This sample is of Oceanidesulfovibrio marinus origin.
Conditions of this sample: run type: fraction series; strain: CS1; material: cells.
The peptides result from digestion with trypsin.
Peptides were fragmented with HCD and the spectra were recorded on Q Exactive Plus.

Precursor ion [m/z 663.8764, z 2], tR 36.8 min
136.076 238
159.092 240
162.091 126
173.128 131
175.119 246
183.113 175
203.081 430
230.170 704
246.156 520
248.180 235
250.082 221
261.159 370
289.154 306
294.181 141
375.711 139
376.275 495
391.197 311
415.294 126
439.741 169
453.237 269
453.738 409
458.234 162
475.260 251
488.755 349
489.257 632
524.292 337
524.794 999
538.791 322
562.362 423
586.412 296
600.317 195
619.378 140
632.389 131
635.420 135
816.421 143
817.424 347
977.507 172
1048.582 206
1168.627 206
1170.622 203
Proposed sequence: [+229.1629]-M[+15.9949]YSPNLK[+229.1629]
Confidence in the match: 60%
Alternatives: none found
Neutral mass: 1325.738 Da
Fragment matches: 136.076 immonium Y, 230.170 intact tag, 376.275 y1